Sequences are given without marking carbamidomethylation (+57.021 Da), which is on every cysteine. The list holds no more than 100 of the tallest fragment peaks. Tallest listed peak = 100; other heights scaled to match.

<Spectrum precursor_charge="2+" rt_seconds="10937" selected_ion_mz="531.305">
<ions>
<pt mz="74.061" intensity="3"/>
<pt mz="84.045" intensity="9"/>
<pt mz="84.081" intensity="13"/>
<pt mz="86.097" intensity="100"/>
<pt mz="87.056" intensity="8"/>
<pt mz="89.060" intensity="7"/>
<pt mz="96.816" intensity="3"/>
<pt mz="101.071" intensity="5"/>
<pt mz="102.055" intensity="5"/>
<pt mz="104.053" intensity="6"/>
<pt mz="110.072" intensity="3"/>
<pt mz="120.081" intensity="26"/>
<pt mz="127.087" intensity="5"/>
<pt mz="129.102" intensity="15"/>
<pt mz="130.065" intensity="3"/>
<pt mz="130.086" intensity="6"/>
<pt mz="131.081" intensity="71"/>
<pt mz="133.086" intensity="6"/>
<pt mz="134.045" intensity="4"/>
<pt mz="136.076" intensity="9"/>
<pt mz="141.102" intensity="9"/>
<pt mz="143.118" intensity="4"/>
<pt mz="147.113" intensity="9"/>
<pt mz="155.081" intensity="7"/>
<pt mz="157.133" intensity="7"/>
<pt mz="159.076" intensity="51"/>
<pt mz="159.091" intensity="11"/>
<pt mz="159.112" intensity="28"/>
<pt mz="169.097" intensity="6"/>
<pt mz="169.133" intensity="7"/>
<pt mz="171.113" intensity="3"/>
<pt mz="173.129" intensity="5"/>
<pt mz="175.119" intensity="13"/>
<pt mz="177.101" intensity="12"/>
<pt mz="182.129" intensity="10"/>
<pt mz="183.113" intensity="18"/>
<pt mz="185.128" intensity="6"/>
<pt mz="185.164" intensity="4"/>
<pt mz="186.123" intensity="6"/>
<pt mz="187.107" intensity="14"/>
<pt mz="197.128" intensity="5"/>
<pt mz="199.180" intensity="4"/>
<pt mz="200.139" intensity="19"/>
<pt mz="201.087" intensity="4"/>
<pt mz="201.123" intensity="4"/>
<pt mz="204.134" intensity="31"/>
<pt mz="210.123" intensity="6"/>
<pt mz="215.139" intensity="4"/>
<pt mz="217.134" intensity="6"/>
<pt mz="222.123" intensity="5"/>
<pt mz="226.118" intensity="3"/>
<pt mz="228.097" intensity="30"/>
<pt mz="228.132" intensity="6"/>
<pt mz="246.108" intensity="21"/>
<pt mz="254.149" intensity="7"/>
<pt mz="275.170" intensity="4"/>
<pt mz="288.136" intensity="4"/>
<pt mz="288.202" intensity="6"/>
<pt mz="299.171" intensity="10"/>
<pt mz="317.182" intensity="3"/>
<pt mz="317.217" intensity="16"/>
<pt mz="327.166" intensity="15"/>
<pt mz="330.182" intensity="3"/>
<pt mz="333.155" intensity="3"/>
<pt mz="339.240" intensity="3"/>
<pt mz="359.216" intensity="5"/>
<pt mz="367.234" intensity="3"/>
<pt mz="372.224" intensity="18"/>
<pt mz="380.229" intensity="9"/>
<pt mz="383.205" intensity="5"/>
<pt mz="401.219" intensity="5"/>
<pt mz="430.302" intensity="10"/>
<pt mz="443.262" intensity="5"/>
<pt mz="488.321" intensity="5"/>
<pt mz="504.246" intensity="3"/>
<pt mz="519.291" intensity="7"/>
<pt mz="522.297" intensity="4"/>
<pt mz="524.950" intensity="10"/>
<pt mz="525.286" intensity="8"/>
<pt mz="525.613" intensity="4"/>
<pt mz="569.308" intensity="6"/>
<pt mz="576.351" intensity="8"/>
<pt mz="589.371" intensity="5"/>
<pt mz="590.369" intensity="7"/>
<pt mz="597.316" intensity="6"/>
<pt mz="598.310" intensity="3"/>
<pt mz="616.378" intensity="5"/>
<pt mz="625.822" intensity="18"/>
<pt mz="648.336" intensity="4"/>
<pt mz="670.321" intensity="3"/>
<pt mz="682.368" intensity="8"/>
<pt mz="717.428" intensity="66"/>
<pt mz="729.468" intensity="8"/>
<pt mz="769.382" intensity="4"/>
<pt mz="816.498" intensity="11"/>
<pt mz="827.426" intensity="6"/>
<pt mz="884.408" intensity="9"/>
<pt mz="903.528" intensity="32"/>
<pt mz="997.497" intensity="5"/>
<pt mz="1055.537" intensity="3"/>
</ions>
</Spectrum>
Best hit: SASVWTLLGK
Match probability: 99%
Formula: C49H80N12O14
Theoretical neutral mass: 1060.5917 Da
Matched intensity: 53%
Cleavages seen: 7 of 9
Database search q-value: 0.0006
Assignments:
74.061,T immonium
84.081,K-NH3 immonium
86.097,L/I immonium
129.102,y1-H2O
130.086,y1-NH3
131.081,a2
143.118,internal LG-CO
147.113,y1
159.076,b2
159.091,W immonium
171.113,internal LG
186.123,y2-H2O
187.107,y2-NH3
197.128,internal TL-H2O
204.134,y2
215.139,internal TL
228.097,b3-H2O
246.108,b3
288.136,internal WT
317.217,y3
327.166,b4-H2O
359.216,y6++
383.205,internal WTL-H2O
401.219,internal WTL
430.302,y4
443.262,y8-H2O++
522.297,prec-H2O++
717.428,y6
816.498,y7
903.528,y8

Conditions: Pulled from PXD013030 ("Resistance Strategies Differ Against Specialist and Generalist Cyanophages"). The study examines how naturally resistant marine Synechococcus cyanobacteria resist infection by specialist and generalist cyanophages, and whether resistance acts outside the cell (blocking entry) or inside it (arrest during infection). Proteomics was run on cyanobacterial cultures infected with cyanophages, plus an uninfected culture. Conditions of this sample: organism: Synechococcus; treatment: uninfected. Digestion was done with trypsin. How were the spectra acquired? On Q Exactive, using HCD.